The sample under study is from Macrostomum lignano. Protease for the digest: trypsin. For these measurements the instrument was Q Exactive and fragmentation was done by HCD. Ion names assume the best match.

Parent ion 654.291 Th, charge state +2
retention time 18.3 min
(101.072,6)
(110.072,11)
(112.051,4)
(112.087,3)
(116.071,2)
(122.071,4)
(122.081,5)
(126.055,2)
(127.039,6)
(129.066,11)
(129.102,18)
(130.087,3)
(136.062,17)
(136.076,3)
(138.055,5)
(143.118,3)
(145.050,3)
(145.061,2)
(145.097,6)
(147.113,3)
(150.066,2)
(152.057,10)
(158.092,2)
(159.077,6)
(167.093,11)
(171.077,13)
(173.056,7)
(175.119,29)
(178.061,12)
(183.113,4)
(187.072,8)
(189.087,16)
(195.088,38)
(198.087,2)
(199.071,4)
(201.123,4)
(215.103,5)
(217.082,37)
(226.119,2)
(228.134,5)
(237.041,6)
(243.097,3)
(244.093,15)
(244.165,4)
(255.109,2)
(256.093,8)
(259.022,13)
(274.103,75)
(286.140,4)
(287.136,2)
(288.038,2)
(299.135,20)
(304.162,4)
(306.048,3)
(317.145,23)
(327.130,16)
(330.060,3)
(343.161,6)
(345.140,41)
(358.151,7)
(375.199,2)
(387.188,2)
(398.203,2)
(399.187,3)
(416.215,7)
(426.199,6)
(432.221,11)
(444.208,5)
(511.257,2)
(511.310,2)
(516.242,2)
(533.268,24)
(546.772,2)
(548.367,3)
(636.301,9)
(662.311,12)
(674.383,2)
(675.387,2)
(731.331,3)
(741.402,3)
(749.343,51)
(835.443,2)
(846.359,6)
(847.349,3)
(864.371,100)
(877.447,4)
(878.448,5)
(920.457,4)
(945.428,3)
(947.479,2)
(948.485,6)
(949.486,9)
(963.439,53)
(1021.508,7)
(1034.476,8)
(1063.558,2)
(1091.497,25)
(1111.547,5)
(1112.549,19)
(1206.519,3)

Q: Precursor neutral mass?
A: 1306.567 Da, found by subtracting 1.00728 from the m/z and multiplying the difference by 2.

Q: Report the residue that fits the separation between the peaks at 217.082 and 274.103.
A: Observed 57.021, residue mass 57.021, matched to glycine (G).

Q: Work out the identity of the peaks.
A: 175.12 y1+ | 304.16 y2+ | 375.20 y3+ | 432.22 y4+ | 533.27 y5+ | 662.31 y6+ | 749.34 y7+ | 864.37 y8+ | 963.44 y9+ | 1034.48 y10+ | 1091.50 y11+ | 1206.52 y12+ | 217.08 b2+ | 274.10 b3+ | 345.14 b4+ | 444.21 b5+ | 158.09 y1-NH3+ | 287.14 y2-NH3+ | 516.24 y5-NH3+ | 731.33 y7-H2O+ | 846.36 y8-H2O+ | 847.35 y8-NH3+ | 945.43 y9-H2O+ | 199.07 b2-H2O+ | 256.09 b3-H2O+ | 327.13 b4-H2O+ | 426.20 b5-H2O+ | 189.09 a2+ | 317.15 a4+ | 416.22 a5+ | 101.07 int(GA-CO) | 129.07 int(GA) | 145.06 int(DG-CO) | 159.08 int(TG) | 173.06 int(DG) | 215.10 int(VD) | 228.13 int(GAV) | 244.09 int(DGA) | 286.14 int(AVD) | 343.16 int(DGAV) | 112.09 imm R-NH3

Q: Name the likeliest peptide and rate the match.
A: TDGAVDSETGAER, probability 99%